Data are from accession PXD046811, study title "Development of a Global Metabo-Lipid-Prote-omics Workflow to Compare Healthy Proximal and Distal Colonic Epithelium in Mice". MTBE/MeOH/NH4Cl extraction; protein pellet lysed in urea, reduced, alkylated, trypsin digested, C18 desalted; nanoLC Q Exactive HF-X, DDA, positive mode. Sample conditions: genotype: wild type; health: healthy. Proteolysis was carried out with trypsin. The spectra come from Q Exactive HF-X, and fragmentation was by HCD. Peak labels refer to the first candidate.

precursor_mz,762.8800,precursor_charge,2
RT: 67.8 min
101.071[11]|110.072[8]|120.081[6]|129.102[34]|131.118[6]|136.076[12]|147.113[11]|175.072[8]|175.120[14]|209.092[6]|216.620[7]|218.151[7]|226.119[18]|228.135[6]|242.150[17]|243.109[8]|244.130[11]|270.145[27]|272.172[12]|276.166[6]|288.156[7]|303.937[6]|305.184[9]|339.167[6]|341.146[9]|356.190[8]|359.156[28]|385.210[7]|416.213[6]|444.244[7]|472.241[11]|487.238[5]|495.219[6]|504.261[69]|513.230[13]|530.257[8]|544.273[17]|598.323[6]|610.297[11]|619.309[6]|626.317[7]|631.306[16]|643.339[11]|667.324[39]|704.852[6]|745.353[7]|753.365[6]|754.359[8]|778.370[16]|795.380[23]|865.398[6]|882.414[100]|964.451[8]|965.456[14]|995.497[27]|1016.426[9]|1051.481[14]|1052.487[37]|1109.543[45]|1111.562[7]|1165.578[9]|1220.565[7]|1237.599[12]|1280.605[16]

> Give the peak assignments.
175.120,y1
276.166,y2
504.261,y4
667.324,y5
795.380,y6
882.414,y7
995.497,y8
1109.543,y9
1237.599,y10
619.309,y10++
175.072,b2
288.156,b3
416.213,b4
530.257,b5
643.339,b6
487.238,y4-NH3
865.398,y7-NH3
1220.565,y10-NH3
610.297,y10-H2O++
270.145,b3-H2O
513.230,b5-NH3
626.317,b6-NH3
754.359,precursor-NH3++
228.135,internal NL
242.150,internal LQ
243.109,internal QN
101.071,immonium Q
136.076,immonium Y

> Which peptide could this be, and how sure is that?
SSLQNLSQYPMTR - 99%
Likely co-fragmented peptide: DKDISWFSPNGEK/2 at m/z 761.86, with y1 147.113, b2 244.130, b3 359.156, b4 472.241, y5 544.273, y6 631.306, b6 745.353, y7 778.370, y8 964.451, y9 1051.481